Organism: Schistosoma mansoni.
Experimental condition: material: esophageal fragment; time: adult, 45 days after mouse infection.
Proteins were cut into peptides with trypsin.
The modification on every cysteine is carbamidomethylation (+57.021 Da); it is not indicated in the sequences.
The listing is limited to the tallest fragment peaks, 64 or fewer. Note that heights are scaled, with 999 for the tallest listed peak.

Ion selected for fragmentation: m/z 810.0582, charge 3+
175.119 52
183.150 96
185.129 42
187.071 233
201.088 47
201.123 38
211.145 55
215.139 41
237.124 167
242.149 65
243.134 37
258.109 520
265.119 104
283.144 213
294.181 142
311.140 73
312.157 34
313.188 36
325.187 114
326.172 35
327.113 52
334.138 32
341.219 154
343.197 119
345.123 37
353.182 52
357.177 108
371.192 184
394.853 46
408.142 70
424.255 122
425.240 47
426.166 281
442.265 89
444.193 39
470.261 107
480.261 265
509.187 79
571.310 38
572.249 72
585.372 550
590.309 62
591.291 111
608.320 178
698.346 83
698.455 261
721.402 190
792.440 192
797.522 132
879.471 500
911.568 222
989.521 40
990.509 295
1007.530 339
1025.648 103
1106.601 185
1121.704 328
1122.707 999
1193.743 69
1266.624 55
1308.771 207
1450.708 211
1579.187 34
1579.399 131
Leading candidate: GEALVTYEDPSCVQSAIQWFK, probability 0.99
Mods: only the fixed ones
Molecular formula: C109H162N26O35S
Error: +4.6 ppm
Bonds covered: 15 of 20
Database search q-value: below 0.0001
From protein: Fusion; RNA binding protein, putative (G4LVS7)
Position in protein: 266-286
Organism: Schistosoma mansoni
Neutral mass: 2427.153 Da
Fragment annotation:
258.11,b3
879.47,y7
1007.53,y8
990.51,y8-NH3
480.26,y3
187.07,b2
1450.71,y12
792.44,y6
721.40,y5
1106.60,y9
371.19,b4
608.32,y4
294.18,y2
343.20,a4
591.29,y4-NH3
470.26,b5
442.27,a5
509.19,internal TYED
572.25,internal PSCVQ
408.14,internal YED
590.31,y4-H2O
1266.62,y10
353.18,b4-H2O
327.11,internal PSC-H2O
989.52,y8-H2O
444.19,internal PSCV
571.31,b6
345.12,internal PSC
313.19,internal AIQ
Probably mixed in: YFDAPLNVIPISIR [z=2] - y1 175.12, b2 311.14, b3 426.17, y5 585.37, y6 698.46, y7 797.52, y8 911.57, y10 1121.70